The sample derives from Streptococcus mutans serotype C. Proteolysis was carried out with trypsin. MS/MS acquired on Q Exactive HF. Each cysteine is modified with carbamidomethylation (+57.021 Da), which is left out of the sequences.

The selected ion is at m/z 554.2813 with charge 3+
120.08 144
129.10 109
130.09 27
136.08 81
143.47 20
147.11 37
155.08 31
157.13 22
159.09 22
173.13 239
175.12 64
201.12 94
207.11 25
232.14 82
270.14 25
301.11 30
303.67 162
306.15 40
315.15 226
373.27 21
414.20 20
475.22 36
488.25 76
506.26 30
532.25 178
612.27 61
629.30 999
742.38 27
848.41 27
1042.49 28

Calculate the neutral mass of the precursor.
Multiplying (m/z − 1.00728) by 3 gives a neutral mass of 1659.822 Da.

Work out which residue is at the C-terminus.
Arginine (R)

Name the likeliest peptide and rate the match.
SLSFAIGDGALPGNEGR (secure, 99%)

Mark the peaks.
imm. F (120.08), int. PG (155.08), a2 (173.13), y1 (175.12), b2 (201.12), y2 (232.14), b3-H2O (270.14), int. GNE (301.11), y6-H2O^2+ (306.15), y6^2+ (315.15), y4 (475.22), b5-H2O (488.25), b5 (506.26), y5 (532.25), y6-NH3 (612.27), y6 (629.30), y7 (742.38), b9 (848.41), y11 (1042.49)

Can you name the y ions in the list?
y1, y2, y4, y5, y6, y7 and y11.